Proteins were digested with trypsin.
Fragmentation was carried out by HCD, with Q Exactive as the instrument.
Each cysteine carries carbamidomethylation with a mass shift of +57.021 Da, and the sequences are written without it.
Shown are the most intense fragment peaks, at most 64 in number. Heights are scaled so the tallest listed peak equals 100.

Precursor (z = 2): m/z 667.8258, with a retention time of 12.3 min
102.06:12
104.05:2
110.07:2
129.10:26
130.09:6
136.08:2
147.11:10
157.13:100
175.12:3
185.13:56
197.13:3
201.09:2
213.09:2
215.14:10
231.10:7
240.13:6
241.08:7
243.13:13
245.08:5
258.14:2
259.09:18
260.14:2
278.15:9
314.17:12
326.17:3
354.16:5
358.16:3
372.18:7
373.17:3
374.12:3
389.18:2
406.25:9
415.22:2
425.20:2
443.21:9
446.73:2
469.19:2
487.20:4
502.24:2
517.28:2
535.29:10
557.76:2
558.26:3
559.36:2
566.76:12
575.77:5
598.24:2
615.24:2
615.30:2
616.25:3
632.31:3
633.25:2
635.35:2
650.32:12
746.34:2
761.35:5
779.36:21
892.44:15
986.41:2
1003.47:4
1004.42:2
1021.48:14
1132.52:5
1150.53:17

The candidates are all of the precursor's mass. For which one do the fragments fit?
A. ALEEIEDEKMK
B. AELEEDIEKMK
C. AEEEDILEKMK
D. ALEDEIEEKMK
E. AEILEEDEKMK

A fits best.

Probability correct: 0.90
Peak identities: 147.11 y1, 278.15 y2, 406.25 y3, 535.29 y4, 650.32 y5, 779.36 y6, 892.44 y7, 446.73 y7(2+), 1021.48 y8, 1150.53 y9, 575.77 y9(2+), 632.31 y10(2+), 185.13 b2, 314.17 b3, 443.21 b4, 129.10 y1-H2O, 130.09 y1-NH3, 260.14 y2-H2O, 517.28 y4-H2O, 761.35 y6-H2O, 1003.47 y8-H2O, 502.24 y8-H2O(2+), 1132.52 y9-H2O, 566.76 y9-H2O(2+), 425.20 b4-H2O, 157.13 a2, 415.22 a4, 215.14 int LE-CO, 231.10 int EE-CO, 240.13 int EK-H2O, 241.08 int EE-H2O, 243.13 int LE, 245.08 int ED, 258.14 int EK, 259.09 int EE, 354.16 int LEE-H2O, 358.16 int IED, 372.18 int LEE, 373.17 int DEK, 374.12 int EDE, 389.18 int EKM, 487.20 int EIED, 102.06 immonium E, 104.05 immonium M